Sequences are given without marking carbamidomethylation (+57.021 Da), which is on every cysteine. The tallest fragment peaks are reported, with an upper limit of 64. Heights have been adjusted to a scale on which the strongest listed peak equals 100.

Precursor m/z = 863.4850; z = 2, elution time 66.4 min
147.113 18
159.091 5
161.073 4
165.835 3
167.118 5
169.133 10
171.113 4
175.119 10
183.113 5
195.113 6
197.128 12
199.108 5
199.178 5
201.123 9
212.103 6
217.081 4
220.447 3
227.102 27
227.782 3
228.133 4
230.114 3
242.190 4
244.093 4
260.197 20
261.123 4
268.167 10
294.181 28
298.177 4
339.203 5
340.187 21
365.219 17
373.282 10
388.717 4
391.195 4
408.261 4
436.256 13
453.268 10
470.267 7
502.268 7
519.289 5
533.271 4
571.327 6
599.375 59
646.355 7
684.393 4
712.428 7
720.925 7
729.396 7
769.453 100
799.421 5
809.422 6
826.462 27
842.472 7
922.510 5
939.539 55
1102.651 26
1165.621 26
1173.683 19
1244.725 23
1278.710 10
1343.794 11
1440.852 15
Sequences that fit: {"GMPPVAAYLNIPEIIK": 0.99}
Elemental formula: C81H132N18O21S; Theoretical neutral mass: 1724.9535 Da; Mass error: +1.1 ppm; Bonds covered: 10 of 15
Peak annotations:
| m/z | ion |
|---|---|
| 147.113 | y1 |
| 161.073 | a2 |
| 167.118 | internal-PP-CO |
| 169.133 | internal-PV-CO |
| 171.113 | internal-VA |
| 195.113 | internal-PP |
| 197.128 | internal-PV |
| 199.108 | internal-PE-CO |
| 227.102 | internal-PE |
| 228.133 | internal-LN |
| 260.197 | y2 |
| 268.167 | internal-PVA |
| 294.181 | internal-PPV |
| 339.203 | internal-PVAA |
| 340.187 | internal-IPE |
| 365.219 | internal-PPVA |
| 373.282 | y3 |
| 391.195 | internal-YLN |
| 436.256 | internal-PPVAA |
| 453.268 | internal-IPEI |
| 502.268 | internal-PVAAY |
| 599.375 | y5 |
| 720.925 | y13^2 |
| 769.453 | y14^2 |
| 826.462 | y15-NH3^2 |
| 1102.651 | y9 |
| 1173.683 | y10 |
| 1244.725 | y11 |
| 1343.794 | y12 |
| 1440.852 | y13 |

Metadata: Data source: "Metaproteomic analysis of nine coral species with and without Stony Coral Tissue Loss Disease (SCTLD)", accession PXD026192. Sample details: organism: Dichocoenia stokesii; material: coral nubbin (tissue with skeleton). Protease: trypsin. The measurements were made on Orbitrap Fusion Lumos.